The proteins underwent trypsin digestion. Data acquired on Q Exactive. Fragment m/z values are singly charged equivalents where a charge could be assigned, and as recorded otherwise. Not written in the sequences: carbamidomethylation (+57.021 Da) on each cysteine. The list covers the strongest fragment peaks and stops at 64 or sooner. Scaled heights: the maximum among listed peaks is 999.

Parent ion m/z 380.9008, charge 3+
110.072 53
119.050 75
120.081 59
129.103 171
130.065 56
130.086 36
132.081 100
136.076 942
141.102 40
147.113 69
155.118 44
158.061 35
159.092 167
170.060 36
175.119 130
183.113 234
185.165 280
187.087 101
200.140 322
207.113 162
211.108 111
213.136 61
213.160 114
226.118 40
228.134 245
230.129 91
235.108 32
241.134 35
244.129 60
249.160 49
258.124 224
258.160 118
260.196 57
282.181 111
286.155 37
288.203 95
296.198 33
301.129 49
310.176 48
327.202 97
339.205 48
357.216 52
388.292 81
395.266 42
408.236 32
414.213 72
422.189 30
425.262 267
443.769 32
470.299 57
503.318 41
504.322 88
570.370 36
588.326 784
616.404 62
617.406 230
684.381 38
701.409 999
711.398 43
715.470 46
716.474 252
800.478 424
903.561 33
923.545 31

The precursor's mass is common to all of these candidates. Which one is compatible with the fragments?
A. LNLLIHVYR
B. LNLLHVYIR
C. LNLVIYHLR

C, i.e. LNLVIYHLR. Compare the matched b and y ions: 3 for A, 4 for B and 8 for C.

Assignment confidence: almost certain
Annotated peaks:
| m/z | ion |
|---|---|
| 701.409 | y5 |
| 136.076 | imm. Y |
| 588.326 | y4 |
| 800.478 | y6 |
| 200.140 | a2 |
| 185.165 | internal-LV-28 |
| 425.262 | y3 |
| 228.134 | b2 |
| 175.119 | y1 |
| 213.160 | internal-LV |
| 211.108 | b2-17 |
| 327.202 | internal-NLV |
| 288.203 | y2 |
| 414.213 | internal-IYH |
| 213.136 | y3(2+) |
| 110.072 | imm. H |
| 301.129 | internal-YH |
| 684.381 | y5-17 |
| 286.155 | y4-17(2+) |
| 408.236 | y3-17 |